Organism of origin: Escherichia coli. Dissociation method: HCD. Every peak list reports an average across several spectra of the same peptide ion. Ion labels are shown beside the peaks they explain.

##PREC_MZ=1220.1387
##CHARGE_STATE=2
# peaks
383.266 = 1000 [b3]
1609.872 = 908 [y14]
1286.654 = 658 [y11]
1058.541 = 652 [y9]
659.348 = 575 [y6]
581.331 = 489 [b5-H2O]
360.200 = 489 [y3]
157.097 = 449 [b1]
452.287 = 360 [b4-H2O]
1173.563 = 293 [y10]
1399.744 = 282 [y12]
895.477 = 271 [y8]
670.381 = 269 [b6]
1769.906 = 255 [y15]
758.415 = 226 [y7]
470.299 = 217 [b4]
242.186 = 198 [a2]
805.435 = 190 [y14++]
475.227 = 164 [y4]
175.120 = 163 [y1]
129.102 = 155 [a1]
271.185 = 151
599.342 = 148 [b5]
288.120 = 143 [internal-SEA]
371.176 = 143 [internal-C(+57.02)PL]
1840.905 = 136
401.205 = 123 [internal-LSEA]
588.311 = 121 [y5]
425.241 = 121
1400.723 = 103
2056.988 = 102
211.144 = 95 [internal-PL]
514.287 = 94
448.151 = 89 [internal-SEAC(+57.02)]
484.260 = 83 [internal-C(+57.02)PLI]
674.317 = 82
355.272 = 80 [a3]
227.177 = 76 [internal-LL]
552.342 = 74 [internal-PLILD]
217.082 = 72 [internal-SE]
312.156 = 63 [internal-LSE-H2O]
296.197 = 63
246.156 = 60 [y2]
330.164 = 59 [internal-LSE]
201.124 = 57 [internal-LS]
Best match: (+43.01)-LLLSEAC(+57.02)PLILDYHVALDNAR [99%]
Monoisotopic mass: 2438.2628 Da
Explained intensity: 92%
Bond coverage: 18 of 20
Organism: Escherichia coli